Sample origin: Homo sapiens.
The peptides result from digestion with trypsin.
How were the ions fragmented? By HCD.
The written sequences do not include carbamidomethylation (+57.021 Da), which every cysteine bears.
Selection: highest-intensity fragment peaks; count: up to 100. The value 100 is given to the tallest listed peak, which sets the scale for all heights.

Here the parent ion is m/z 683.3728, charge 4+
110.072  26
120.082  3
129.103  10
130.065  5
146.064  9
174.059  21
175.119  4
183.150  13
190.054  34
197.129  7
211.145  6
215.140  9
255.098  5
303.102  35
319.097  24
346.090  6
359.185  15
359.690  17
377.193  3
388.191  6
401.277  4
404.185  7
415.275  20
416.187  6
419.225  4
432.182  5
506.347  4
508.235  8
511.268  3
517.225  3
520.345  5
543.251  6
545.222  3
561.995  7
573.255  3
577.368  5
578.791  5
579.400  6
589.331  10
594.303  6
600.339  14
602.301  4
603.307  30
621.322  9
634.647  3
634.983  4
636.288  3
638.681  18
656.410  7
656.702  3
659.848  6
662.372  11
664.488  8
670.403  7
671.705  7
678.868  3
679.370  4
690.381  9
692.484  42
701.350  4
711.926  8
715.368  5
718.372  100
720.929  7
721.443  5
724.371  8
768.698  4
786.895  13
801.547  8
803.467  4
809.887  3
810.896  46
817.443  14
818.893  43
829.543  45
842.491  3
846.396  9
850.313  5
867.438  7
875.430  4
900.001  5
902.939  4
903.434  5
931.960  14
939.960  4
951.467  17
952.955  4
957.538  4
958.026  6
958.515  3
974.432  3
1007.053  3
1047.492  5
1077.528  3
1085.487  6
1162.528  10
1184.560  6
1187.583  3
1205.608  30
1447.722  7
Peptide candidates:
1. RPVLLLHPLGGWTKDDDVPLM(+15.99)WR (98%)
PTMs: oxidation on M21
Molecular formula: C126H196N34O32S
Cleavages seen: 16 of 22
Protein: Bifunctional 3'-phosphoadenosine 5'-phosphosulfate synthase 1 (PAPSS1, O43252)
Position in protein: 446-468
Taxon: Homo sapiens
Neutral mass: 2729.462 Da
Assignments:
110.072,imm H
175.119,y1
183.150,int PL-28
197.129,int PV
211.145,int PL
346.090,int DDD
359.690,y5^2
415.275,b7^2
508.235,y3
511.268,int PLGGW
520.345,b9^2
561.995,b15^3
573.255,y9-17^2
577.368,b11^2
579.400,b5
600.339,b16^3
602.301,y15^3
603.307,y4-18
621.322,y4
634.647,y16^3
634.983,y16^3+i
638.681,b17^3
664.488,a6
670.403,b12^2
671.705,b18^3
678.868,p-18^4
692.484,b6
701.350,y5-17
711.926,b13-18^2
718.372,y5
720.929,b13^2
801.547,a7
817.443,y6
829.543,b7
842.491,b15^2
846.396,y14^2
900.001,b16^2
902.939,y15^2
903.434,y15^2+i
951.467,y16^2
1007.053,b18^2
1047.492,y8
1162.528,y9